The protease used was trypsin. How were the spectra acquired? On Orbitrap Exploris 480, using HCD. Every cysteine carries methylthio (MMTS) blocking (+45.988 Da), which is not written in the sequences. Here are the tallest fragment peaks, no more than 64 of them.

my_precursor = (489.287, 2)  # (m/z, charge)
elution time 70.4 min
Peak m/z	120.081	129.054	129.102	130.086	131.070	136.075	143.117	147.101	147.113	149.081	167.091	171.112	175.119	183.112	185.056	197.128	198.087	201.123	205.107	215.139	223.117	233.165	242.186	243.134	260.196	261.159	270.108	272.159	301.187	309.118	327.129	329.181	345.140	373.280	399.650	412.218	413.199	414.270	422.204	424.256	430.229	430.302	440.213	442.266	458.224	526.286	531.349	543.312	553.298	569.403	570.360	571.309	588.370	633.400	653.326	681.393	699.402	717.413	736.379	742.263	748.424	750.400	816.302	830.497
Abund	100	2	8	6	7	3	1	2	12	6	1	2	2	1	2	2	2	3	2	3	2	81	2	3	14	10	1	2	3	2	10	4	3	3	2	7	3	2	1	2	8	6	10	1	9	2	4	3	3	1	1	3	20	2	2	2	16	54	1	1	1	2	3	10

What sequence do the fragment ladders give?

For the precursor at m/z 489.287 in charge state 2+, the neutral mass is 976.559 Da.

Series: y; read from: C-terminus; start: water plus a proton (19.018):
y1 147.113: +128.095 = K
y2 260.196: +113.083 = L/I
y3 373.280: +113.084 = L/I
y4 430.302: +57.022 = G
y5 531.349: +101.047 = T
y6 588.370: +57.021 = G
y7 717.413: +129.043 = E
y8 830.497: +113.084 = L/I
Between the last y ion and the whole peptide (MH+): 147.07 = F

The matched sequence, FIEGTGLLK, has a theoretical mass of 976.559 Da. These steps cannot tell L from I.

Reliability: 99%
Assignments:
| m/z | ion |
|---|---|
| 120.081 | imm. F |
| 129.102 | y1-H2O |
| 130.086 | y1-NH3 |
| 143.117 | internal GL-CO |
| 147.113 | y1 |
| 171.112 | internal GL |
| 215.139 | internal IE-CO |
| 233.165 | a2 |
| 242.186 | y2-H2O |
| 243.134 | internal IE |
| 260.196 | y2 |
| 261.159 | b2 |
| 272.159 | internal TGL |
| 329.181 | internal GTGL |
| 345.140 | internal EGTG |
| 373.280 | y3 |
| 430.302 | y4 |
| 531.349 | y5 |
| 570.360 | y6-H2O |
| 588.370 | y6 |
| 699.402 | y7-H2O |
| 717.413 | y7 |
| 830.497 | y8 |